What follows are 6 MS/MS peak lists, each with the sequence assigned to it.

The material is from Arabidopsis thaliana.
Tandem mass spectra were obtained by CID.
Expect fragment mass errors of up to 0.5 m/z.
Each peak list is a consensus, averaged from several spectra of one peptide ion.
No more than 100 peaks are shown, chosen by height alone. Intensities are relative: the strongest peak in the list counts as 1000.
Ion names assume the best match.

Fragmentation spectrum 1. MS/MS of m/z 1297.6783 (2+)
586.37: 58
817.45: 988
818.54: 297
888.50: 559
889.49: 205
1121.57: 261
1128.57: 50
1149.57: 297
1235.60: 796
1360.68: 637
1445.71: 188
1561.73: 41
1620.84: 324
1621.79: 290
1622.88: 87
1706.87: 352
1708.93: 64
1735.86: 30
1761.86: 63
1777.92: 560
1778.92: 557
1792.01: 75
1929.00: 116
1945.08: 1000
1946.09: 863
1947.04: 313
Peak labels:
817.45,y6
888.50,y7
1149.57,y9
1620.84,y13
1945.08,y17
1121.57,b10
1235.60,b11
1445.71,b13
1706.87,b15
1777.92,b16
818.54,y6 iso1
889.49,y7 iso1
1621.79,y13 iso1
1778.92,b16 iso1
1946.09,y17 iso1
Best hit: [iTRAQ4plex]-GEVGYPGGIFNPLNFAPTQEAK[iTRAQ4plex] (confidence 90%)
Calculated mass: 2593.3420 Da
Share of listed intensity explained: 83%
Bond coverage: 7 of 21

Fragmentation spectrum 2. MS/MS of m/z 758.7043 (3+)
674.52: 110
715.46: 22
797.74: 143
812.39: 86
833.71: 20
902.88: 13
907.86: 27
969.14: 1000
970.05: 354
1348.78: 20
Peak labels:
812.39,y6
907.86,y13 2+
674.52,b9 2+
797.74,b11 2+
969.14,b14 2+
Best hit: [iTRAQ4plex]-LDSELK[iTRAQ4plex]NMQDMVEDYR (confidence 90%)
Calculated mass: 2273.0912 Da
Share of listed intensity explained: 76%
Bond coverage: 5 of 15

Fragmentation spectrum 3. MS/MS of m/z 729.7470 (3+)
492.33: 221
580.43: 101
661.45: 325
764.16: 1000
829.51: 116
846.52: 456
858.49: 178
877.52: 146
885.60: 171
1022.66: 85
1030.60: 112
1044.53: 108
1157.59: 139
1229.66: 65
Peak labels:
661.45,y4
846.52,y6
1030.60,y8
492.33,b3
1044.53,b9
1157.59,b10
764.16,b14 2+
829.51,y6-NH3
858.49,b7-H2O
Best hit: [iTRAQ4plex]-LYAPESAPALALNAQIEK[iTRAQ4plex] (confidence 90%)
Calculated mass: 2186.2191 Da
Share of listed intensity explained: 82%
Bond coverage: 5 of 17

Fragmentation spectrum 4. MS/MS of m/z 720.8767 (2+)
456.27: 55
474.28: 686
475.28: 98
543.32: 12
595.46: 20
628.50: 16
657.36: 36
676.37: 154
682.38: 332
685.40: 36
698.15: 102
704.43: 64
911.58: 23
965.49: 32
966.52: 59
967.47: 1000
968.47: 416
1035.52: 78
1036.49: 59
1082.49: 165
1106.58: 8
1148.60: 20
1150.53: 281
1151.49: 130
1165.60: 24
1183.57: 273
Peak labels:
682.38,y4
967.47,y7
1082.49,y8
1183.57,y9
474.28,b3
1035.52,b8
1150.53,b9
1165.60,y9-H2O
456.27,b3-H2O
475.28,b3 iso1
968.47,y7 iso1
1036.49,b8 iso1
1151.49,b9 iso1
Best hit: [iTRAQ4plex]-ITN[Deamidated]GLDFEDK[iTRAQ4plex] (confidence 99%)
Calculated mass: 1439.7388 Da
Share of listed intensity explained: 86%
Bond coverage: 6 of 9

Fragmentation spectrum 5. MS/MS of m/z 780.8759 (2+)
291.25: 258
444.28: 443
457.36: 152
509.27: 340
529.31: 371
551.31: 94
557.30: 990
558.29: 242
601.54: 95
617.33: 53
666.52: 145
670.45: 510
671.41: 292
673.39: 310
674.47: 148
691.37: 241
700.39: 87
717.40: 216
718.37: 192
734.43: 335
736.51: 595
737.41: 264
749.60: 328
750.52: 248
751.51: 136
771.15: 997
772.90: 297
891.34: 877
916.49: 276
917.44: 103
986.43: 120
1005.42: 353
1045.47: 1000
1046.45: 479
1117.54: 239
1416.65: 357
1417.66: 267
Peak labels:
891.34,y7
1117.54,y9
444.28,b3
557.30,b4
670.45,b5
916.49,b7
1045.47,b8
986.43,y8-H2O
529.31,a4
558.29,b4 iso1
671.41,b5 iso1
917.44,b7 iso1
1046.45,b8 iso1
Best hit: [iTRAQ4plex]-GQNLLDMEPEDR (confidence 90%)
Calculated mass: 1559.7372 Da
Share of listed intensity explained: 48%
Bond coverage: 5 of 11

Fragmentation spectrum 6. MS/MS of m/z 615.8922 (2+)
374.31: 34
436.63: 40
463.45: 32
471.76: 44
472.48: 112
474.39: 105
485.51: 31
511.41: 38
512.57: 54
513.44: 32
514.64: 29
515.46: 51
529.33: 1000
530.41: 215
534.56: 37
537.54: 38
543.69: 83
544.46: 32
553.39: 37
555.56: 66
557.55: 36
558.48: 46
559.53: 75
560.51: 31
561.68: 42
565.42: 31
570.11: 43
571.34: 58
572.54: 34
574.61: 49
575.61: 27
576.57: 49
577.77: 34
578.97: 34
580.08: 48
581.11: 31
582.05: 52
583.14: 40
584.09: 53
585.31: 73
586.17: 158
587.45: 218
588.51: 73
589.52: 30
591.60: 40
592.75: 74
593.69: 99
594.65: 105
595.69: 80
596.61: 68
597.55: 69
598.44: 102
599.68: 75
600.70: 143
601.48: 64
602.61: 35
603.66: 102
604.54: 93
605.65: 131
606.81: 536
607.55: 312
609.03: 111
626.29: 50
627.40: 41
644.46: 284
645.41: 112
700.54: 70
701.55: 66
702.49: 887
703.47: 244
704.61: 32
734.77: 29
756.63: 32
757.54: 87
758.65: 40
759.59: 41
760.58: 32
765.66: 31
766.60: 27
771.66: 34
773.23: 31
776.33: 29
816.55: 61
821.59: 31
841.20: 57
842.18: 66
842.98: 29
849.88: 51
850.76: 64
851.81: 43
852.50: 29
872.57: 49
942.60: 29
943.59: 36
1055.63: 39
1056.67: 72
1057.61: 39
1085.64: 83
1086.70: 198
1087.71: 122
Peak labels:
529.33,y5
644.46,y6
757.54,y7
474.39,b2
587.45,b3
702.49,b4
759.59,b5
872.57,b6
943.59,b7
1056.67,b8
559.53,a3
472.48,y4 or b7 2+
606.81,precursor-H2O 2+
530.41,y5 iso1
588.51,b3 iso1
645.41,y6 iso1
703.47,b4 iso1
758.65,y7 iso1
1057.61,b8 iso1
Best hit: [iTRAQ4plex]-GK[iTRAQ4plex]LN[Deamidated]GIALR (confidence 99%)
Calculated mass: 1229.7699 Da
Share of listed intensity explained: 47%
Bond coverage: 7 of 8